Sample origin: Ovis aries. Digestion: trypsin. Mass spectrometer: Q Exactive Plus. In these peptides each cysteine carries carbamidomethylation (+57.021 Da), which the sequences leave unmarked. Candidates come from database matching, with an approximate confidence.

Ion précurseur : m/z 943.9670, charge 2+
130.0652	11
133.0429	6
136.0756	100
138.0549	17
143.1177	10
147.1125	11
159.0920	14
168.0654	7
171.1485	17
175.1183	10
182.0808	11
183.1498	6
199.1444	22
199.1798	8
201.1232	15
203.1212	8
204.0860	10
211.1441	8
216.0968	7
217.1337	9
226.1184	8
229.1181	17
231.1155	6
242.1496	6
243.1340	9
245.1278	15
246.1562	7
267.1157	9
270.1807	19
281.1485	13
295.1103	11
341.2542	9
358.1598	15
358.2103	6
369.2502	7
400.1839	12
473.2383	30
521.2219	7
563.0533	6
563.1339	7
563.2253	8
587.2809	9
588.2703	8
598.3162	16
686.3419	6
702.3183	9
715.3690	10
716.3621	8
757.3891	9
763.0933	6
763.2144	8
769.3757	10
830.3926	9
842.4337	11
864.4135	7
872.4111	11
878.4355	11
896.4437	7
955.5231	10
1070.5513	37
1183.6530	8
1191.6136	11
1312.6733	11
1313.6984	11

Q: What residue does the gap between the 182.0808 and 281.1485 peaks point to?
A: The gap comes to 99.0677. The residue that fits is valine (V), residue mass 99.0684.

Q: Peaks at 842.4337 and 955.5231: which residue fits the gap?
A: The interval measures 113.0894 and matches leucine or isoleucine (L/I), residue mass 113.0841.

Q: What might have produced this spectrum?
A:
- VVAVNDPFIDLEYMVY [almost certain]

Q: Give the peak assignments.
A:
y1	182.0808
y2	281.1485
b2	199.1444
b3	270.1807
b4	369.2502
b6	598.3162
b8	842.4337
b9	955.5231
b10	1070.5513
b12	1312.6733
a2	171.1485
a4	341.2542
int DLE	358.1598
int PFI	358.2103
int AVND	400.1839
int DPFI	473.2383
int DLEY	521.2219
int PFIDLE	715.3690
imm. Y	136.0756